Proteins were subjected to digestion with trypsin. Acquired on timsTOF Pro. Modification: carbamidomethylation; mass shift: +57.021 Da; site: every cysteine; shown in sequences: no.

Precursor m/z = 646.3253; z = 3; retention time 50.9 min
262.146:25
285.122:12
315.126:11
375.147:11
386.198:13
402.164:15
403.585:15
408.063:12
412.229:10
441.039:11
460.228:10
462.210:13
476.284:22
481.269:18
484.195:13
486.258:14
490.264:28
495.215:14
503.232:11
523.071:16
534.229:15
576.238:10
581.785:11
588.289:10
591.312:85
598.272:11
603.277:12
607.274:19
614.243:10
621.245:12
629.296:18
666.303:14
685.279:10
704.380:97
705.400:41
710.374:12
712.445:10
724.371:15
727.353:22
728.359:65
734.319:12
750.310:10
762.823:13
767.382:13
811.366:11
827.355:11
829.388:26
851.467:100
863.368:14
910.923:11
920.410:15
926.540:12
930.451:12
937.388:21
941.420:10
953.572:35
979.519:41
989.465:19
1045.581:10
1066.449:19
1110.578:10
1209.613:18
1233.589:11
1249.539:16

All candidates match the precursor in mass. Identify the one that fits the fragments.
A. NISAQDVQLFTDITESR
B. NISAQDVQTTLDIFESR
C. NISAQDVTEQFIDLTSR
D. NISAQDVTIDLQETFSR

Option C: NISAQDVTEQFIDLTSR. Count of matched b and y ions: 5 for A, 5 for B, 12 for C and 6 for D.

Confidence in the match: very high, 99%
Fragment ions:
ion	m/z
y2	262.146
b4	386.198
SAQD internal	402.164
y4	476.284
y8++	490.264
y5	591.312
b6	629.296
y6	704.380
b7	728.359
y13-H2O++	767.382
y7	851.467
b9-NH3	941.420
y8	979.519
y10	1209.613
b11	1233.589